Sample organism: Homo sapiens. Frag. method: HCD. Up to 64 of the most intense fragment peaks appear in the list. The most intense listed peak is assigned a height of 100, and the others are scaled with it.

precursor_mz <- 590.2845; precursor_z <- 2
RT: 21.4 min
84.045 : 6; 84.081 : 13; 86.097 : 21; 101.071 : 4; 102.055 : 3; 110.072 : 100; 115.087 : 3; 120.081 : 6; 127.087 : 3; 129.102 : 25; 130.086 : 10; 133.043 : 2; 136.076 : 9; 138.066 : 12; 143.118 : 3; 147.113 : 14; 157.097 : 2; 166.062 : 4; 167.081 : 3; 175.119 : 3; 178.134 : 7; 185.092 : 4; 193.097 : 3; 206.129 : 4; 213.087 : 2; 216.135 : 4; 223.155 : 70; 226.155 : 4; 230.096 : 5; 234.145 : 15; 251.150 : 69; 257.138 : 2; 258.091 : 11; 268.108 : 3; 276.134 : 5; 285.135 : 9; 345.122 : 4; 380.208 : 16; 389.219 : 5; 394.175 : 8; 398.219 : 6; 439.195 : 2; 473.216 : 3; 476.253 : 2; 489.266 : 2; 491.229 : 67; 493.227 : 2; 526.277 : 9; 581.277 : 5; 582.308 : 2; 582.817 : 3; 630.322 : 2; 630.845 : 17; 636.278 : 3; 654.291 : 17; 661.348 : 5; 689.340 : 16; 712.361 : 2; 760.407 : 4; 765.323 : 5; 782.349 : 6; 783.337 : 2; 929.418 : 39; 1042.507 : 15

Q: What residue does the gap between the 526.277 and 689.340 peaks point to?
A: Measured gap 163.063 versus residue mass 163.063: a match to tyrosine (Y).

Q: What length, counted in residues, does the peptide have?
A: Residues: 9.

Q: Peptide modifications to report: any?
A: The answer is yes: carbamidomethylation on C7.

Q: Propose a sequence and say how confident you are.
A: HLFQYPC(+57.02)SK
Estimated probability: 99%

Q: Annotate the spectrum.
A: 84.045 Q-NH3 immonium, 84.081 K-NH3 immonium, 86.097 L/I immonium, 101.071 Q immonium, 110.072 H immonium, 120.081 F immonium, 129.102 y1-H2O, 130.086 y1-NH3, 133.043 C(cam) immonium, 136.076 Y immonium, 147.113 y1, 216.135 y2-H2O, 223.155 a2, 230.096 int. PC(+57.02)-CO, 234.145 y2, 251.150 b2, 258.091 int. PC(+57.02), 276.134 int. FQ, 345.122 int. PC(+57.02)S, 380.208 b3-H2O, 389.219 int. LFQ, 394.175 y3, 398.219 b3, 439.195 int. FQY, 473.216 y4-H2O, 491.229 y4, 526.277 b4, 581.277 precursor-H2O^2+, 636.278 y5-H2O, 654.291 y5, 661.348 a5, 689.340 b5, 765.323 y6-NH3, 782.349 y6, 929.418 y7, 1042.507 y8

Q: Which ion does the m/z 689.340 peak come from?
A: m/z 689.340 is labelled b5, which refers to the first 5 residues (HLFQY), charge 1+.